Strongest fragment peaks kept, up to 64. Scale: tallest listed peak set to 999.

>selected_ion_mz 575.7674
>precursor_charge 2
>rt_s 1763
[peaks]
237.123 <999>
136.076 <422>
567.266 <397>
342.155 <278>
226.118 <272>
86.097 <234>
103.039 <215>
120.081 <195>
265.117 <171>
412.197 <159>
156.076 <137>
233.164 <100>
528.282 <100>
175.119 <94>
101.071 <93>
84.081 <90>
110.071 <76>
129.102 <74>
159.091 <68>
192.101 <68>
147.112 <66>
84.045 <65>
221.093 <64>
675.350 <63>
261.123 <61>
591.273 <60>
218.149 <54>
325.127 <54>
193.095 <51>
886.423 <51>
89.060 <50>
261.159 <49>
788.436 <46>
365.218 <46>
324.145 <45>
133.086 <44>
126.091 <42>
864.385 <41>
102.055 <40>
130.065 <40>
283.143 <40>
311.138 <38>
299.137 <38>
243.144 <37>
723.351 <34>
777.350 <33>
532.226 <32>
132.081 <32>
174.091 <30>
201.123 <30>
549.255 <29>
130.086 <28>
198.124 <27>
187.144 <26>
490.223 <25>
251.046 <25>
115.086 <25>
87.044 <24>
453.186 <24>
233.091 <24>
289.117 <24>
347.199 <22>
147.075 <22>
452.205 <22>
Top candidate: TYYGVPQWH (almost certain)
Mods: none
Error: -3.6 ppm
Intensity explained: 58%
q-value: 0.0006
Species: Drosophila melanogaster
Neutral mass: 1149.520 Da
Order taken from the database: T1-Y2, G4-V5, P6-Q7
Interpreted peaks: imm. Q-NH3 at 84.045; imm. Q at 101.071; imm. H at 110.071; imm. Y at 136.076; y1 at 156.076; imm. W at 159.091; internal YG-CO at 193.095; internal PQ-CO at 198.124; internal YG at 221.093; internal PQ at 226.118; a2 at 237.123; b2 at 265.117; y2-H2O at 324.145; y2 at 342.155; internal PQW at 412.197; y3-H2O at 452.205; y3-NH3 at 453.186; y4-H2O at 549.255; y4 at 567.266; y6 at 723.351; y7 at 886.423

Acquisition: Source organism: Drosophila melanogaster. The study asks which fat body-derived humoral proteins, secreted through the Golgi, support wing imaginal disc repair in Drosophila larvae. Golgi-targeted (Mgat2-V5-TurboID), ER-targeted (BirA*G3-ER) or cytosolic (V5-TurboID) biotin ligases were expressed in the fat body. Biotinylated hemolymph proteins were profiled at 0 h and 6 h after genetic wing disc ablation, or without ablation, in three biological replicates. Sample details: material: larval hemolymph; genotype: fat body Mgat2-V5-TurboID (Golgi-targeted); treatment: wing disc ablation. Digest: trypsin. Peptides were fragmented with HCD and the spectra were recorded on Q Exactive.